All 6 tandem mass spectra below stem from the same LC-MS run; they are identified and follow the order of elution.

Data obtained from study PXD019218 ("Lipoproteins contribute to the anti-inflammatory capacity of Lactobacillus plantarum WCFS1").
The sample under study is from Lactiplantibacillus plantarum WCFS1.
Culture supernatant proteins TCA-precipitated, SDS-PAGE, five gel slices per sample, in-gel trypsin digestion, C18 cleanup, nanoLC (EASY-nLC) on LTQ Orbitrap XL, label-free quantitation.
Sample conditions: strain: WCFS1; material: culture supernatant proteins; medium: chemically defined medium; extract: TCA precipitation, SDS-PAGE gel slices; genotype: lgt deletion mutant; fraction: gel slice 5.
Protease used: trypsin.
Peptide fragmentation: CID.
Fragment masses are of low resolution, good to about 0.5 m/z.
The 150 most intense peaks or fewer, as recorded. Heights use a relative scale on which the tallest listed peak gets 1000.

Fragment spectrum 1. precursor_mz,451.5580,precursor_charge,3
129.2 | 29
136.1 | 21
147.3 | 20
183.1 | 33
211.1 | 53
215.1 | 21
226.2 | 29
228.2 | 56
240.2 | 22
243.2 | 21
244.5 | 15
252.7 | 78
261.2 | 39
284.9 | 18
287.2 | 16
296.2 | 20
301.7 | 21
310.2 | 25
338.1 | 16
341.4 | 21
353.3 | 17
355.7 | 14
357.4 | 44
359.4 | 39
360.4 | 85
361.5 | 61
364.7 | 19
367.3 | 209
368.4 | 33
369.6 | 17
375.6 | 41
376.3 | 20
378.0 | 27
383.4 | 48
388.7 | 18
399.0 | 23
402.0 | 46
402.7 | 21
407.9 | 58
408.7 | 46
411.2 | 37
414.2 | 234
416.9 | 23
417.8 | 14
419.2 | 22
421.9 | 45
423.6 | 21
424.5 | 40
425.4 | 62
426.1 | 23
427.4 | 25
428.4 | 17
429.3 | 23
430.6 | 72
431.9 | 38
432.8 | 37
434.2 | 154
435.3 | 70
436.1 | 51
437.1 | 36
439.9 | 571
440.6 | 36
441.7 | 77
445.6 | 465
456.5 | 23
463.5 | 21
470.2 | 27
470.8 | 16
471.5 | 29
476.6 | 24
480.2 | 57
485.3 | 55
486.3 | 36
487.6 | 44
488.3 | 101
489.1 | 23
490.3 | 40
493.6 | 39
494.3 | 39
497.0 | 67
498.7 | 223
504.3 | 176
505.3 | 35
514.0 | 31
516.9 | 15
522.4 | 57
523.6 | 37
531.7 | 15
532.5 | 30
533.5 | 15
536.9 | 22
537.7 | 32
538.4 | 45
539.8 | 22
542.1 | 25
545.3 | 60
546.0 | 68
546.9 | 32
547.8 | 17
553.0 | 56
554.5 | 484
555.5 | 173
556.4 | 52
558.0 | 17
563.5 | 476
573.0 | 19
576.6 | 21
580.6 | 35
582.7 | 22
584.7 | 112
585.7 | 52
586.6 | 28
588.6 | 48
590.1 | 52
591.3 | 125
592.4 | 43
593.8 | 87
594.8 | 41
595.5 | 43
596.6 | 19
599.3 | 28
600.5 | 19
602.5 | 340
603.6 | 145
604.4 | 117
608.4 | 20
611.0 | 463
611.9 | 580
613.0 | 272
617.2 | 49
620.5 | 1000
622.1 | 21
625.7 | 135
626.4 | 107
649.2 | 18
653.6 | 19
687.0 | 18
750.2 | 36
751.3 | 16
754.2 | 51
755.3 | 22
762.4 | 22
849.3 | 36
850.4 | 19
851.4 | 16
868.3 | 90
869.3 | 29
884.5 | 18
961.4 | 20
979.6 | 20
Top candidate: LNEKNYSHGYK
Assignment confidence: confident, 99%
Share of listed intensity explained: 35% | Residues whose order the peaks leave open: Y10-K11
Peak assignments: imm(Y) at 136.1 | b2 at 228.2 | y2 at 310.2 | y3 at 367.3 | y3 iso1 at 368.4 | y10+++ at 414.2 | p-H2O+++ at 445.6 | b4 at 485.3 | y8++ at 498.7 | y4 at 504.3 | y4 iso1 at 505.3 | y9-H2O++ at 554.5 | y9++ at 563.5 | y5 at 591.3 | y5 iso1 at 592.4 | b5 at 599.3 | y10++ at 620.5 | b6 at 762.4 | y7 at 868.3 | y7 iso1 at 869.3

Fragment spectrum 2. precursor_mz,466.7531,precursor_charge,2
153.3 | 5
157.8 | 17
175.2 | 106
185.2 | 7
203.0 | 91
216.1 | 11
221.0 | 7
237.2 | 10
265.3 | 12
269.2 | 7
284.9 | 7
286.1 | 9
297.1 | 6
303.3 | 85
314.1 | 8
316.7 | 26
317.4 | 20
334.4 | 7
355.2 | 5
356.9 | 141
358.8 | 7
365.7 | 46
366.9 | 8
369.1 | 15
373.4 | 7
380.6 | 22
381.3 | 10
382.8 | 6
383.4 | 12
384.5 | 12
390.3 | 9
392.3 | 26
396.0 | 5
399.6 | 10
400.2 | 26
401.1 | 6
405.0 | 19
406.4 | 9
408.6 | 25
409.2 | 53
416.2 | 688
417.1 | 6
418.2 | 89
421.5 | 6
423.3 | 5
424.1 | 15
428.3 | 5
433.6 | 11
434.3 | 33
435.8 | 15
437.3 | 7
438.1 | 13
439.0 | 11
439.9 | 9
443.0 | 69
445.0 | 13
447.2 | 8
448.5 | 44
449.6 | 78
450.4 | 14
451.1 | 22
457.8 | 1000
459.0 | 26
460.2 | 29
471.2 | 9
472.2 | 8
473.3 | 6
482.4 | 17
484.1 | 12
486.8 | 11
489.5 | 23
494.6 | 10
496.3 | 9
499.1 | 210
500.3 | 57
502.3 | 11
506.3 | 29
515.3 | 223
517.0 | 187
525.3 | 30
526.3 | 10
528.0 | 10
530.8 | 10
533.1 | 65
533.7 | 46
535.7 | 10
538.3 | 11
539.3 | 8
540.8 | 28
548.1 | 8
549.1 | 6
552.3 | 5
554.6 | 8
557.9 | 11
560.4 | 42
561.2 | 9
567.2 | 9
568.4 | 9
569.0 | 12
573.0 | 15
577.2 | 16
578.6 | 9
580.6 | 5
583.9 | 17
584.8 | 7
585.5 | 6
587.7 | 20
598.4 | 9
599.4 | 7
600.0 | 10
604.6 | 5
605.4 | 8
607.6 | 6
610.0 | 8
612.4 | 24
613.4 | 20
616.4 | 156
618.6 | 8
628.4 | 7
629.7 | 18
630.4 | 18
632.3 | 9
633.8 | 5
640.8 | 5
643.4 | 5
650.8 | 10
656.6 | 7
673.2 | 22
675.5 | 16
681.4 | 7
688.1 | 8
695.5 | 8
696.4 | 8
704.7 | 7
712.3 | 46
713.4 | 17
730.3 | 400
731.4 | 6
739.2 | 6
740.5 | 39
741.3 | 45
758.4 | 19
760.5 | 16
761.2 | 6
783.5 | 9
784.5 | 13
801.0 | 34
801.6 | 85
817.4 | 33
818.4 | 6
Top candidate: MANTVLQR
Assignment confidence: confident, 99%
Share of listed intensity explained: 66% | Residues whose order the peaks leave open: Q7-R8
Peak assignments: y1 or a2 at 175.2 | b2 at 203.0 | y2 at 303.3 | y6-H2O++ at 356.9 | y6++ at 365.7 | b4-H2O at 400.2 | b4-H2O iso1 at 401.1 | y3 at 416.2 | y3 iso1 at 417.1 | b4 at 418.2 | p-H2O++ at 457.8 | b5-H2O at 499.1 | y4 at 515.3 | b5 at 517.0 | b6-H2O at 612.4 | y5 at 616.4 | y6-H2O at 712.3 | y6-H2O iso1 at 713.4 | y6 at 730.3 | y6 iso1 at 731.4 | b7-H2O at 740.5 | b7-NH3 at 741.3 | y7 at 801.6

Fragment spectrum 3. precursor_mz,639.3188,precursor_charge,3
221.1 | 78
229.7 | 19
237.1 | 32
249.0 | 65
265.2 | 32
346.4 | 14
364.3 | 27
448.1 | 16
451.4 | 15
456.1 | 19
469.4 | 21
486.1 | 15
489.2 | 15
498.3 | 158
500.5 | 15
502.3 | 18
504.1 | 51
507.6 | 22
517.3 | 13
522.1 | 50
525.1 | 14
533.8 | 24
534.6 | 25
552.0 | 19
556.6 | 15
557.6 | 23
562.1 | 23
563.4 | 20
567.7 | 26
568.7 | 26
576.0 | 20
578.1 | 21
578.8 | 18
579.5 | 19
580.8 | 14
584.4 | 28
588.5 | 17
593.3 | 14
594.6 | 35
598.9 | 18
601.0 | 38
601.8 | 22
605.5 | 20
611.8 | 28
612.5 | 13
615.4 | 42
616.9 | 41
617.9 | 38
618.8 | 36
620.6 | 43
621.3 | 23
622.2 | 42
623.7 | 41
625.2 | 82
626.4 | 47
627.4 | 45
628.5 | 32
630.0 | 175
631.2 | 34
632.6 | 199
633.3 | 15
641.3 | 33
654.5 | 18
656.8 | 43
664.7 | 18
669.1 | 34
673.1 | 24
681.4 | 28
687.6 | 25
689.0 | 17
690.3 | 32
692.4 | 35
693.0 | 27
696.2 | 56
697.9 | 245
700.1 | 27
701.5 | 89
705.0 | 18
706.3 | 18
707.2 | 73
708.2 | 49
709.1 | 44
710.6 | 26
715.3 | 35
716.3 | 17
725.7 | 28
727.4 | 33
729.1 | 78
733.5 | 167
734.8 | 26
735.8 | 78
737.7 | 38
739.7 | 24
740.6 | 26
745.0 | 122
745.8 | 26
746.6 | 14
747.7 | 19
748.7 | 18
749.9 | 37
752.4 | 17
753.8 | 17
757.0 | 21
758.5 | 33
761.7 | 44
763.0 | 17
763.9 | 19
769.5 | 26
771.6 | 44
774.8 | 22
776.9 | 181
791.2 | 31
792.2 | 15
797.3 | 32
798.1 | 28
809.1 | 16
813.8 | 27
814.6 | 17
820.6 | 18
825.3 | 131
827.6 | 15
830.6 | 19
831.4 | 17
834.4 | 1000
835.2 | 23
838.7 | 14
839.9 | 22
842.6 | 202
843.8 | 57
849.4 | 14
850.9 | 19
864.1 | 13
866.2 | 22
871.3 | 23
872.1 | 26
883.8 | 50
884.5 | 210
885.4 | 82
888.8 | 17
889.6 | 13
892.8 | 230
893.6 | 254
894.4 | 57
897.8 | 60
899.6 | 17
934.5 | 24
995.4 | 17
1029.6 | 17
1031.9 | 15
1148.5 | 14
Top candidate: TFDSAINTANSTTSTTKR
Assignment confidence: confident, 99%
Share of listed intensity explained: 29% | Residues whose order the peaks leave open: T1-F2, I6-A9, N10-R18
Peak assignments: a2 at 221.1 | b2 at 249.0 | b3 at 364.3 | y9++ at 498.3 | y12-H2O++ at 632.6 | y13++ at 697.9 | y14++ at 733.5 | y15++ at 776.9 | y16++ at 834.4

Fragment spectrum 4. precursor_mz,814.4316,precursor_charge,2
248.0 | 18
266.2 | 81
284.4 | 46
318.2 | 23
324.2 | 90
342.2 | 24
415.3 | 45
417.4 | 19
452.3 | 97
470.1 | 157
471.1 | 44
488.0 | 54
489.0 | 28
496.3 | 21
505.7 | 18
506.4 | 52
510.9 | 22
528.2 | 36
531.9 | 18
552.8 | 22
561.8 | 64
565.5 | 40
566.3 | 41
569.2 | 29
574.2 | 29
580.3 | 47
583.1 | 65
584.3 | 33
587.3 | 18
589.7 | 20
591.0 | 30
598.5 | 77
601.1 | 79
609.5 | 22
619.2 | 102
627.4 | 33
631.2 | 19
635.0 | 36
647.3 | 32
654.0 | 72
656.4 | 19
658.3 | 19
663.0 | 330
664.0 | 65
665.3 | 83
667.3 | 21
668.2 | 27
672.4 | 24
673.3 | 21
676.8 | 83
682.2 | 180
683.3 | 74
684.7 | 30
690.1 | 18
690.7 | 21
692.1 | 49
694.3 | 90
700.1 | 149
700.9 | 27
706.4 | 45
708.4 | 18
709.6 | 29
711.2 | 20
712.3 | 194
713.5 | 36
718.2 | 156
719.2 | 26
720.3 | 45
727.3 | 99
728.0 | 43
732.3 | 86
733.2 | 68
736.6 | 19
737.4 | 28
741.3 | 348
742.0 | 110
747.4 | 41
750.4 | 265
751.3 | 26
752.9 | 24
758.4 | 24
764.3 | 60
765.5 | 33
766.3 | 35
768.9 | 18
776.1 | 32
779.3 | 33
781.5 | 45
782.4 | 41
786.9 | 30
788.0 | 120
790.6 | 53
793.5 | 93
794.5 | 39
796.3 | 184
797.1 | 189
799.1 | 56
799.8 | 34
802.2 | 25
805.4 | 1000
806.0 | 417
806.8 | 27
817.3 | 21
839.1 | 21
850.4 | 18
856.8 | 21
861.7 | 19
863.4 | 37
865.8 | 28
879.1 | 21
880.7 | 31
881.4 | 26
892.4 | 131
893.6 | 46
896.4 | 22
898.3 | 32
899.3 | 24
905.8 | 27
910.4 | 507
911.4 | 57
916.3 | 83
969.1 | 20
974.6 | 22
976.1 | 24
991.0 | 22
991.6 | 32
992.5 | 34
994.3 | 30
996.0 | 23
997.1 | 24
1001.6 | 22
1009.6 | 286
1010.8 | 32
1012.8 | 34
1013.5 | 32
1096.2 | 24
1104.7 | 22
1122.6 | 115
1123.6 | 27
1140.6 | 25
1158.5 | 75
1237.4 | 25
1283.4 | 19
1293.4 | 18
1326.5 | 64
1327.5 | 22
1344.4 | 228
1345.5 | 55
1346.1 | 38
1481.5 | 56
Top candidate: STDSDLVVVNKWHK
Assignment confidence: confident, 99%
Share of listed intensity explained: 40% | Residues whose order the peaks leave open: S1-D3, S4-D5, N10-K11, W12-H13
Peak assignments: y2-H2O at 266.2 | y3 at 470.1 | y3 iso1 at 471.1 | y4-H2O at 580.3 | b6-H2O at 601.1 | b6 at 619.2 | y11++ at 663.0 | y5-H2O at 694.3 | b7-H2O at 700.1 | y5 at 712.3 | y5 iso1 at 713.5 | b7 at 718.2 | b7 iso1 at 719.2 | b13++ at 741.3 | p-H2O++ at 805.4 | b8 at 817.3 | y7 at 910.4 | y7 iso1 at 911.4 | b9 at 916.3 | y8-NH3 at 992.5 | y8 at 1009.6 | y9 at 1122.6 | y9 iso1 at 1123.6 | b11-H2O at 1140.6 | b11 at 1158.5

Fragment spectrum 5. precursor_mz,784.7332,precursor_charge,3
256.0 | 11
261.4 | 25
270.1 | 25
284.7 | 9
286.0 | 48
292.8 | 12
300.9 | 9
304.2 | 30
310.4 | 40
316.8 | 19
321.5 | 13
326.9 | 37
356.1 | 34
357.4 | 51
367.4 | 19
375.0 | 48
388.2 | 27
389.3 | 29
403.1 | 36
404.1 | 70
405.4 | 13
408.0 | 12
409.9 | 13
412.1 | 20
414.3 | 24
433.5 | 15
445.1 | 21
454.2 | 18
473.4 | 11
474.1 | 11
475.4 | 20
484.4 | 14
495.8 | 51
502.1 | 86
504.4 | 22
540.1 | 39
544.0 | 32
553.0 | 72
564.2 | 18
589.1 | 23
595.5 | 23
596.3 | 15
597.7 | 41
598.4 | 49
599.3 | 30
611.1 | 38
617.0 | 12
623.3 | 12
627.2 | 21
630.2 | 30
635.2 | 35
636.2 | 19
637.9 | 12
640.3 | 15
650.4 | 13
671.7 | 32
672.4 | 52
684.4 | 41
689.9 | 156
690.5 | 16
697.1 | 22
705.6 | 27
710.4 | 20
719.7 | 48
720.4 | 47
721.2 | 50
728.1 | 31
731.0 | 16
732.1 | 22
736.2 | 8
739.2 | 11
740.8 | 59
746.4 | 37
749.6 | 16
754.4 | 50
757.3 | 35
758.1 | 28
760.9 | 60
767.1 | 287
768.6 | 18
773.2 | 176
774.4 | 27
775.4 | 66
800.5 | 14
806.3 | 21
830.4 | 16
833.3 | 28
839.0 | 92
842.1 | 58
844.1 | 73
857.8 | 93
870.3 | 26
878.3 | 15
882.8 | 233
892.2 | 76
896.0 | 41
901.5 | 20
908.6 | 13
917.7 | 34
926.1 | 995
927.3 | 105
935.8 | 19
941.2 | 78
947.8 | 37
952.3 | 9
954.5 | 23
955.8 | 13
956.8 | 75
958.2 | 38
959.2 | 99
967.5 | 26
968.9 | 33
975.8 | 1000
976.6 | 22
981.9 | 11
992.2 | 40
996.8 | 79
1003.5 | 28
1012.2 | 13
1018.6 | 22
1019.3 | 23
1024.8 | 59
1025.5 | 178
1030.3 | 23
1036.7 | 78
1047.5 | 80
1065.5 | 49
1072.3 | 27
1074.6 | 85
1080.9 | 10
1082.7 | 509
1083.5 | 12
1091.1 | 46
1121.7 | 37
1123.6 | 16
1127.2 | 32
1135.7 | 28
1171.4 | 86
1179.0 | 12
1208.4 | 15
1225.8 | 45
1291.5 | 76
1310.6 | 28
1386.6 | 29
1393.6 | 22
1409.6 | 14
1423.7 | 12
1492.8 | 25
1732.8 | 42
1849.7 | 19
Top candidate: STDVVSSNALNNTNEGLYRLGK
Assignment confidence: confident, 99%
Share of listed intensity explained: 41% | Residues whose order the peaks leave open: S1-T2, N8-A9, N11-E15, G16-R19, L20-K22
Peak assignments: b3 at 304.2 | b4 at 403.1 | b5 at 502.1 | y12++ at 689.9 | y13++ at 746.4 | y14-H2O++ or b8-NH3 at 773.2 | y7 at 806.3 | y15++ at 839.0 | y16++ at 882.8 | y17++ at 926.1 | y18++ at 975.8 | b19++ at 1018.6 | y20++ at 1082.7

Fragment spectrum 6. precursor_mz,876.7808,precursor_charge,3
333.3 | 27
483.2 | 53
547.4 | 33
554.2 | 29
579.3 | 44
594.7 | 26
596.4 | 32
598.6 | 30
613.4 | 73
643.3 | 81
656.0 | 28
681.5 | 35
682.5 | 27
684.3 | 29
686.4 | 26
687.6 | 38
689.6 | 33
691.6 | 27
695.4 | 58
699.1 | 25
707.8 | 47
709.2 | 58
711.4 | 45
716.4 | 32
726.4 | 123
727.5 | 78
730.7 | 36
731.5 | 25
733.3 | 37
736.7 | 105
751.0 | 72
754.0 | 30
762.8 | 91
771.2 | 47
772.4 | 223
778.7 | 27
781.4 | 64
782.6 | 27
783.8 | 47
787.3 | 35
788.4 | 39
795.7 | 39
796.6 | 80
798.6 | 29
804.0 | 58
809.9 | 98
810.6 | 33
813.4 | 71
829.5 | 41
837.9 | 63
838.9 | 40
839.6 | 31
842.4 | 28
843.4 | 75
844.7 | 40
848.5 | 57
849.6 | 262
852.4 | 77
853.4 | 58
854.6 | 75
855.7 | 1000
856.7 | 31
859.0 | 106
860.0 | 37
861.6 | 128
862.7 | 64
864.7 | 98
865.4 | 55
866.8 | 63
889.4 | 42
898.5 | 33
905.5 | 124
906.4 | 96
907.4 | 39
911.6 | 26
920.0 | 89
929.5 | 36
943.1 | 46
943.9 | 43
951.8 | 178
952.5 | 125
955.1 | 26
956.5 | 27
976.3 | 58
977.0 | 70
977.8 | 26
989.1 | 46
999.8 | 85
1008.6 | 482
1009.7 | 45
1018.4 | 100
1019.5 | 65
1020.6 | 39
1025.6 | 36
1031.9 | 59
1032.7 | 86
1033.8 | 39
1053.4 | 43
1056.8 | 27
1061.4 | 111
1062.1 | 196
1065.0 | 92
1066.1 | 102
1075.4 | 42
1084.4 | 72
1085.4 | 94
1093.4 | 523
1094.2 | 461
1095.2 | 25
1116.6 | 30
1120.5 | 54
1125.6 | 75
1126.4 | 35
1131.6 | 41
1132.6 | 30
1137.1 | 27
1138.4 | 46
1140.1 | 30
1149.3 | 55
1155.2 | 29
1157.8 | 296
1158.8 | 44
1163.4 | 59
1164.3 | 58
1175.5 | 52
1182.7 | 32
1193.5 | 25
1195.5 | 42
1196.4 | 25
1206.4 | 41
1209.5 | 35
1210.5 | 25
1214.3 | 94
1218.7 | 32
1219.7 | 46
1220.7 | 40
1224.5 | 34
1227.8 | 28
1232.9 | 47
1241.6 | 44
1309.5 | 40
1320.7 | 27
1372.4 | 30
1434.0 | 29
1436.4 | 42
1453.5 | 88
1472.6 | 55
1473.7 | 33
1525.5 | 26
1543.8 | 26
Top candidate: SNLKGIIYNTAGSNYNFKYM[Oxidation]SVK
Assignment confidence: confident, 99%
Share of listed intensity explained: 36% | Residues whose order the peaks leave open: S1-N2, Y8-T10, G12-S13, F17-K18, Y19-M20, S21-K23
Peak assignments: y3 at 333.3 | b6 at 613.4 | y5 at 643.3 | b7 at 726.4 | y13++ at 762.8 | y20+++ at 772.4 | y21+++ at 809.9 | b16++ at 855.7 | y15-H2O++ or a8 at 861.6 | y16++ at 951.8 | y17++ at 1008.6 | y8 at 1032.7 | y8 iso1 at 1033.8 | y18++ at 1065.0 | b19-H2O++ at 1066.1 | y19++ at 1093.4 | y20++ at 1157.8 | y9 at 1195.5 | y9 iso1 at 1196.4 | y21++ at 1214.3 | y10 at 1309.5 | y12 at 1453.5